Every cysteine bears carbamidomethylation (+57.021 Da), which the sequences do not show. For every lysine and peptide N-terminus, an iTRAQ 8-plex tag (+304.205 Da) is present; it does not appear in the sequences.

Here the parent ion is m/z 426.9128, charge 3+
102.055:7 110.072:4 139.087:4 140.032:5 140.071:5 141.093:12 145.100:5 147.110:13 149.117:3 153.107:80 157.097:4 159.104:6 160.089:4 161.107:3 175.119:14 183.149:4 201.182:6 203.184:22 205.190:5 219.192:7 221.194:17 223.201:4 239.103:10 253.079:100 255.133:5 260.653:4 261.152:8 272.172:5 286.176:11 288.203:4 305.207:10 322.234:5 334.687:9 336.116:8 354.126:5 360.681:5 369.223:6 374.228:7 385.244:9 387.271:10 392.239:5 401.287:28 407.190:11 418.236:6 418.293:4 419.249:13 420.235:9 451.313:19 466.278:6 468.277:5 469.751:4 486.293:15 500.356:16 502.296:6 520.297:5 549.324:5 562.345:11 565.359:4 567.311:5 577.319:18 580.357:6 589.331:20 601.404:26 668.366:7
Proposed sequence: SAGGISDVLR
P(correct): 90%
Competing matches: none close
Calculated monoisotopic mass: 1277.7246 Da; Neutral mass: 1277.717 Da; Termini: one end was not made by the enzyme
Identified fragments:
175.119: y(1)
288.203: y(2)
387.271: y(3)
502.296: y(4)
589.331: y(5)
392.239: b(1)
520.297: b(3)
577.319: b(4)

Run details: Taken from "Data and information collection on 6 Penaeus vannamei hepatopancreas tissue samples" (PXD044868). The sample analysed here came from Penaeus vannamei. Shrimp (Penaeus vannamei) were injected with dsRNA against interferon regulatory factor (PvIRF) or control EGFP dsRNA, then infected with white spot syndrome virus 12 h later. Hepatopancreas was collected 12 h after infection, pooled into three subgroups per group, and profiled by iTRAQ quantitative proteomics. Sample details: material: hepatopancreas; treatment: white spot syndrome virus infection; time: 12 h post infection. Protease for the digest: trypsin. The measurements were made on Q Exactive HF.